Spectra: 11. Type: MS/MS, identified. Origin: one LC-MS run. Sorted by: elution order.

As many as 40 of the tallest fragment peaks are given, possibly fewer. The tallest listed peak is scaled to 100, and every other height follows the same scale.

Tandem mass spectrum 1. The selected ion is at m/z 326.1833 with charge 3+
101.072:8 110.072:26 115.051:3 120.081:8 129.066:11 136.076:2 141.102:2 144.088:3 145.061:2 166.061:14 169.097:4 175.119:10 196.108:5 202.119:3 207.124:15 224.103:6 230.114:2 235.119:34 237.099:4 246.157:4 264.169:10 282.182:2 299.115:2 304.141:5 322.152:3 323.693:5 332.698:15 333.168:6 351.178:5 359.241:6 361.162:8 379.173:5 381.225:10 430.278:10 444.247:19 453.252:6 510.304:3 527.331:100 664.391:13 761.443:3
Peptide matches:
1. AGSPHPAIAR [confident, 99%]
Modifications: none
Molecular formula: C42H69N15O12
Intensity explained: 81%
Order taken from the database: none
Marked peaks: {"y5": 527.331, "PH internal": 235.119, "imm. H": 110.072, "y9-H2O++": 444.247, "y6++": 332.698, "PH-CO internal": 207.124, "y6": 664.391, "b2": 129.066, "y4": 430.278, "y1": 175.119, "y7++": 381.225, "y5++": 264.169, "a2": 101.072, "y9++": 453.252, "y3": 359.241, "GSPH internal": 379.173, "SPH-H2O internal": 304.141, "PA internal": 169.097, "y2": 246.157, "y5-NH3": 510.304, "y7": 761.443, "SPH internal": 322.152, "PAI internal": 282.182, "GS internal": 145.061, "PA-CO internal": 141.102}

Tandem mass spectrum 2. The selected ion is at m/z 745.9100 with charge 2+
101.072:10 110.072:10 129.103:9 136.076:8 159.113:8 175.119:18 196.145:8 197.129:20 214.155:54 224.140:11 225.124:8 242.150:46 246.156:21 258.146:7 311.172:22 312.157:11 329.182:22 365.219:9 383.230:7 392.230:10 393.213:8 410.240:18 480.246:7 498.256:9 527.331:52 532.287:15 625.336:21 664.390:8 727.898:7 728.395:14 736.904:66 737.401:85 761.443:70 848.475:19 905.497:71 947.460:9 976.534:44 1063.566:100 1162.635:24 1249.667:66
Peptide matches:
1. QLSVSAGSPHPAIAR [confident, 99%]
Modifications: none
Molecular formula: C64H107N21O20
Intensity explained: 89%
Order taken from the database: Q1-L2, P11-I13
Marked peaks: {"y11": 1063.566, "parent-NH3++": 737.401, "y9": 905.497, "y7": 761.443, "y13": 1249.667, "parent-H2O++": 736.904, "a2": 214.155, "y5": 527.331, "b2": 242.150, "y10": 976.534, "y12": 1162.635, "b3-H2O": 311.172, "b3": 329.182, "y13++": 625.336, "y2": 246.156, "y8": 848.475, "y1": 175.119, "b4-H2O": 410.240, "y11++": 532.287, "b3-NH3": 312.157, "b2-H2O": 224.140, "a1": 101.072, "imm. H": 110.072, "b10-NH3": 947.460, "b5-NH3": 498.256, "b2-NH3": 225.124, "y6": 664.390, "VSA internal": 258.146}

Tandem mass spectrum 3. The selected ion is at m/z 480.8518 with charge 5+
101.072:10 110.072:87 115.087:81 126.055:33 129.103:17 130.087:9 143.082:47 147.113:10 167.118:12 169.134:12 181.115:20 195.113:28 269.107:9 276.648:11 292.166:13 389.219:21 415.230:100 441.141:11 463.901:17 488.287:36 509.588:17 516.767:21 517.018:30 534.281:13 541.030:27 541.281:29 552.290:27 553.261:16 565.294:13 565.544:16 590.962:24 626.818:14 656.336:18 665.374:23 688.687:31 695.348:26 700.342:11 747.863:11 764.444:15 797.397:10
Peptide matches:
1. AAPPPPVLMHHGESSQVLHPGNK [confident, 99%]
Modifications: none
Molecular formula: C106H166N32O30S
Intensity explained: 72%
Source protein: Alpha-1B-glycoprotein (A1BG, P04217)
Order taken from the database: P6-V7, L8-M9, G12-Q16, P20-N22
Marked peaks: {"y4": 415.230, "imm. H": 110.072, "a2": 115.087, "b2": 143.082, "PPPPV internal": 488.287, "y19+++": 688.687, "PP internal": 195.113, "y5": 552.290, "y13++": 695.348, "y16+++": 590.962, "y6": 665.374, "PPPP internal": 389.219, "y18+++": 656.336, "y14+++": 509.588, "y1-H2O": 129.103, "y13+++": 463.901, "y7": 764.444, "y12++": 626.818, "PPP internal": 292.166, "PP-CO internal": 167.118, "y5++": 276.648, "y1": 147.113, "imm. Q": 101.072, "MH internal": 269.107, "y1-NH3": 130.087}

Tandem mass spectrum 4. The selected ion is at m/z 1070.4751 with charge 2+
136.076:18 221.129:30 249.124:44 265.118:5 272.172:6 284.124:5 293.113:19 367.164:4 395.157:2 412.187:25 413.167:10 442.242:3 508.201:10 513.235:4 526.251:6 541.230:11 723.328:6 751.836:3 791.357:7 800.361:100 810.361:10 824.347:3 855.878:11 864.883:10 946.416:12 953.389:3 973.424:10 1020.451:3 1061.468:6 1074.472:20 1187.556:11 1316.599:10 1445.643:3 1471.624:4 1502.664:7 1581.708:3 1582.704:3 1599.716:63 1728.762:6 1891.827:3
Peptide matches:
1. TFYEPGEEITYSC[Carbamidomethyl]KPGYV [fairly confident, 90%]
Modifications: carbamidomethylation on C13
Molecular formula: C98H138N20O32S
Intensity explained: 85%
Source protein: Beta-2-glycoprotein 1 (APOH, P02749)
Order taken from the database: T1-F2, S12-V18
Marked peaks: {"y14++": 800.361, "y14": 1599.716, "b2": 249.124, "a2": 221.129, "b3": 412.187, "y9": 1074.472, "imm. Y": 136.076, "y16++": 946.416, "b4": 541.230, "y15-H2O++": 855.878, "y10": 1187.556, "y8": 973.424, "y11": 1316.599, "y15++": 864.883, "y7": 810.361, "y13": 1502.664, "y14-H2O++": 791.357, "parent-H2O++": 1061.468, "y15": 1728.762, "y12++": 723.328, "y16": 1891.827, "y14-NH3": 1582.704, "b7": 824.347, "y14-H2O": 1581.708, "y12": 1445.643, "y13++": 751.836, "b8": 953.389}

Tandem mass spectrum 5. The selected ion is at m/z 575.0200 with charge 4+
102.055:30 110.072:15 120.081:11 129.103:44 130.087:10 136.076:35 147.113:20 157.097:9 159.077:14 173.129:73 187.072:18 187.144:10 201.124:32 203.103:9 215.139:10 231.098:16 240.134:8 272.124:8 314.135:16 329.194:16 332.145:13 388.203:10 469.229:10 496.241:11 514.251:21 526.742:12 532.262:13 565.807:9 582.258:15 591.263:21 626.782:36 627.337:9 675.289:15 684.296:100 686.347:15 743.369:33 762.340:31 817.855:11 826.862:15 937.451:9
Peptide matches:
1. SLTETIEGVDAEDGHGPGEQQK [confident, 99%]
Modifications: none
Molecular formula: C94H149N27O40
Intensity explained: 88%
Source protein: Complement factor B (CFB, P00751)
Order taken from the database: S1-L2, T3-T5, G8-V9, G14-H15, P17-Q21
Marked peaks: {"y13++": 684.296, "a2": 173.129, "y1-H2O": 129.103, "y12++": 626.782, "y7": 743.369, "b2": 201.124, "y15++": 762.340, "imm. E": 102.055, "y11++": 591.263, "b5-H2O": 514.251, "y1": 147.113, "EG internal": 187.072, "TET-H2O internal": 314.135, "TE internal": 231.098, "y6": 686.347, "y13-H2O++": 675.289, "imm. H": 110.072, "y11-H2O++": 582.258, "y16++": 826.862, "EG-CO internal": 159.077, "b5": 532.262, "TET internal": 332.145, "y10++": 526.742, "y16-H2O++": 817.855, "LT-CO internal": 187.144, "y1-NH3": 130.087, "y9++": 469.229, "LT internal": 215.139, "b6-H2O": 627.337, "TE-CO internal": 203.103, "y9": 937.451, "GV internal": 157.097, "GVD internal": 272.124}

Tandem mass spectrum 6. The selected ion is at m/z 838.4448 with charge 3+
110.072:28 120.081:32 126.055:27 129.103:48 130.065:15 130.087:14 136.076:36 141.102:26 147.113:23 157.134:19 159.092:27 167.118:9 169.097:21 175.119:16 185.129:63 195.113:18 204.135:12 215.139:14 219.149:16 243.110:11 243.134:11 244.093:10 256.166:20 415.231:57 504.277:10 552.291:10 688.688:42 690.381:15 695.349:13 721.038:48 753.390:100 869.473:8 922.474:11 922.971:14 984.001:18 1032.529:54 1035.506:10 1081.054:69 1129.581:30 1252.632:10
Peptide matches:
1. LAAPPPPVLMHHGESSQVLHPGNK [fairly confident, 90%]
Modifications: none
Molecular formula: C112H177N33O31S
Intensity explained: 63%
Source protein: Alpha-1B-glycoprotein (A1BG, P04217)
Order taken from the database: L1-A2, P7-H11, G13-L19, P21-N23
Marked peaks: {"y21+++": 753.390, "y20++": 1081.054, "b2": 185.129, "y4": 415.231, "y19++": 1032.529, "y1-H2O": 129.103, "y21++": 1129.581, "imm. H": 110.072, "AP-CO internal": 141.102, "y1": 147.113, "AP internal": 169.097, "b3": 256.166, "a2": 157.134, "y18++": 984.001, "PP internal": 195.113, "y1-NH3": 130.087, "y13++": 695.349, "y5": 552.291, "y12": 1252.632, "b2-H2O": 167.118}

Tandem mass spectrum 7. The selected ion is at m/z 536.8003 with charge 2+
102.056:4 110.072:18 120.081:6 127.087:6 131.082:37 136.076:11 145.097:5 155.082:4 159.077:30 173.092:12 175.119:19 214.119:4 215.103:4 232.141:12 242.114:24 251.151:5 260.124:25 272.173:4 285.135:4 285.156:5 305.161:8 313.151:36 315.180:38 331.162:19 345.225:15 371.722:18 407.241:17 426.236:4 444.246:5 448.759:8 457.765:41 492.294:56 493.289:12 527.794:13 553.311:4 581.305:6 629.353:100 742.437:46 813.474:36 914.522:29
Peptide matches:
1. SATALHFLGR [confident, 99%]
Modifications: none
Molecular formula: C48H77N15O13
Intensity explained: 92%
Source protein: Angiotensinogen (AGT, P01019)
Order taken from the database: S1-A2
Marked peaks: {"y5": 629.353, "y4": 492.294, "y6": 742.437, "y8++": 457.765, "y5++": 315.180, "a2": 131.082, "y7": 813.474, "b4-H2O": 313.151, "b2": 159.077, "y8": 914.522, "b3": 260.124, "b3-H2O": 242.114, "b4": 331.162, "y1": 175.119, "imm. H": 110.072, "y6++": 371.722, "y7++": 407.241, "y3": 345.225, "parent-H2O++": 527.794, "y2": 232.141, "AT internal": 173.092, "y8-H2O++": 448.759, "b6": 581.305, "imm. F": 120.081, "LH internal": 251.151, "AT-CO internal": 145.097, "b5": 444.246, "b5-H2O": 426.236, "a6": 553.311, "AT-H2O internal": 155.082, "HF internal": 285.135}

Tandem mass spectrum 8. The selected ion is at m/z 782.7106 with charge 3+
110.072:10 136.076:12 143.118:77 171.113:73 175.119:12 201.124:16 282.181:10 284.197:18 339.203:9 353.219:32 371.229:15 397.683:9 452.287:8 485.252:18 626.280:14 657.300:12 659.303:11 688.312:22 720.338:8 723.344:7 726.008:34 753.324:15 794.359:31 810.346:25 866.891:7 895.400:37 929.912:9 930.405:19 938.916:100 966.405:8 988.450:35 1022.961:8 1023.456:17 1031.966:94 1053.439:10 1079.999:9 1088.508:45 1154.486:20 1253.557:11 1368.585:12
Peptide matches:
1. AVISVSGINHDVTSGDHGDYFR [confident, 99%]
Modifications: none
Molecular formula: C101H152N30O35
Intensity explained: 94%
Source protein: Carboxypeptidase N catalytic chain (CPN1, P15169)
Order taken from the database: A1-V2, G15-D16, G18-D19, Y20-F21
Marked peaks: {"y17++": 938.916, "y19++": 1031.966, "a2": 143.118, "b2": 171.113, "y20++": 1088.508, "y16++": 895.400, "y18++": 988.450, "y20+++": 726.008, "b4-H2O": 353.219, "y6": 794.359, "y14++": 810.346, "y19+++": 688.312, "y10": 1154.486, "y17-NH3++": 930.405, "y3": 485.252, "b3": 284.197, "y19-NH3++": 1023.456, "IS internal": 201.124, "b4": 371.229, "y13++": 753.324, "imm. Y": 136.076, "y12": 1368.585, "y5": 657.300, "y1": 175.119, "y11": 1253.557, "imm. H": 110.072, "y9": 1053.439, "y20-NH3++": 1079.999, "y17-H2O++": 929.912, "y6++": 397.683, "b5-H2O": 452.287, "y8": 966.405, "y19-H2O++": 1022.961, "y15++": 866.891}

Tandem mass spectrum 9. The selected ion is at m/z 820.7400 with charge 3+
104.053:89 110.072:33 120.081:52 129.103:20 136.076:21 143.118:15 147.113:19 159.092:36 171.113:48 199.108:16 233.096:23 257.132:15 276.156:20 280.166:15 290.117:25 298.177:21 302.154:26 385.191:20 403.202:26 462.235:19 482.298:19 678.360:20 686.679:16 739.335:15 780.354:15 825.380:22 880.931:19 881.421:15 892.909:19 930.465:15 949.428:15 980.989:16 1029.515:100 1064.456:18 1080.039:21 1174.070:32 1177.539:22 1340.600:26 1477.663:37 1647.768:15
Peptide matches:
1. IGMTPTVIAVHYLDETEQWEK [fairly confident, 90%]
Modifications: none
Molecular formula: C111H170N26O35S
Intensity explained: 85%
Source protein: Complement C3 (C3, P01024)
Order taken from the database: A9-V10, E15-Q18
Marked peaks: {"y17++": 1029.515, "imm. M": 104.053, "b2": 171.113, "y11": 1477.663, "imm. W": 159.092, "imm. H": 110.072, "y20++": 1174.070, "b3": 302.154, "y10": 1340.600, "b4": 403.202, "GMT internal": 290.117, "MT internal": 233.096, "y9": 1177.539, "y18++": 1080.039, "PTV internal": 298.177, "imm. Y": 136.076, "b4-H2O": 385.191, "y1-H2O": 129.103, "y2": 276.156, "y1": 147.113, "y3": 462.235, "y14++": 880.931, "PTVIA internal": 482.298, "y8": 1064.456, "y16++": 980.989, "TP internal": 199.108, "a2": 143.118, "y11++": 739.335, "PTV-H2O internal": 280.166, "y15++": 930.465, "y13": 1647.768, "y12-NH3++": 780.354, "y7": 949.428}

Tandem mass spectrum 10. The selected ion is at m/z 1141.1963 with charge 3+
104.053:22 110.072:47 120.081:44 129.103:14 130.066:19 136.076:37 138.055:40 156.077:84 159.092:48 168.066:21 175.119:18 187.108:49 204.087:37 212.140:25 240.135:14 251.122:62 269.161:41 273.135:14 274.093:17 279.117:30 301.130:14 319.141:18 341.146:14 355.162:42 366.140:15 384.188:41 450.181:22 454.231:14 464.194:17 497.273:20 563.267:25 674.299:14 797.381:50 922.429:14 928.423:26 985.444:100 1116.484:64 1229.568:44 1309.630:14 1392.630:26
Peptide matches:
1. MFGNLQGLTMHVGDEVNWYLMGMGNEIDLH [fairly confident, 90%]
Modifications: none
Molecular formula: C150H225N39O45S4
Intensity explained: 74%
Source protein: Ceruloplasmin (CP, P00450)
Order taken from the database: M1-F2, G3-N4, Q6-N17, G24-E26
Marked peaks: {"y9": 985.444, "y1": 156.077, "y10": 1116.484, "a2": 251.122, "y7": 797.381, "imm. W": 159.092, "imm. H": 110.072, "y11": 1229.568, "imm. F": 120.081, "y2": 269.161, "y3": 384.188, "imm. Y": 136.076, "b2": 279.117, "y12": 1392.630, "y8": 928.423, "b5": 563.267, "b4": 450.181, "imm. M": 104.053, "y4": 497.273, "FGN internal": 319.141, "NWY internal": 464.194, "b6-NH3": 674.299, "NW-CO internal": 273.135, "y4-H2O++": 240.135, "NW internal": 301.130, "b17++": 922.429}

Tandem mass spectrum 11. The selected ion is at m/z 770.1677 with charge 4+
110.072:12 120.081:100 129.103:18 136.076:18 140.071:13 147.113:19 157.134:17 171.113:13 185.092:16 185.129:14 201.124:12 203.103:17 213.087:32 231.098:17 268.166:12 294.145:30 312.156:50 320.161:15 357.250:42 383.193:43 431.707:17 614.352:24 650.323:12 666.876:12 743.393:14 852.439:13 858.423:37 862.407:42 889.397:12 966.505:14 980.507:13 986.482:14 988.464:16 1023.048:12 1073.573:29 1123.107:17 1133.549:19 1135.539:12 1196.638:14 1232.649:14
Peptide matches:
1. ETVALTAFVTIALHHGLAVFQDEGAEPLK [fairly confident, 90%]
Modifications: none
Molecular formula: C141H221N35O42
Intensity explained: 73%
Order taken from the database: E1-T2, V3-A7, A12-V19, G24-E26, P27-L28
Marked peaks: {"imm. F": 120.081, "b3-H2O": 312.156, "b4-H2O": 383.193, "y3": 357.250, "y8": 858.423, "b2-H2O": 213.087, "y20++": 1073.573, "y6": 614.352, "y10": 1133.549, "y1": 147.113, "y1-H2O": 129.103, "y21++": 1123.107, "a2": 203.103, "AL-CO internal": 157.134, "b2": 231.098, "TAF internal": 320.161, "y9": 986.482, "AL internal": 185.129, "y18++": 966.505, "y7": 743.393, "y22++": 1196.638, "b23++": 1232.649, "VA internal": 171.113, "y19++": 1023.048, "imm. H": 110.072, "TV internal": 201.124}

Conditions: Sample origin: Homo sapiens. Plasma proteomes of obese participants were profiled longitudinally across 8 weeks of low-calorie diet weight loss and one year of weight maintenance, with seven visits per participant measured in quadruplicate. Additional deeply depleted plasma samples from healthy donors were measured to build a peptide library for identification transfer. Sample conditions: material: blood plasma. How were the ions fragmented? By HCD.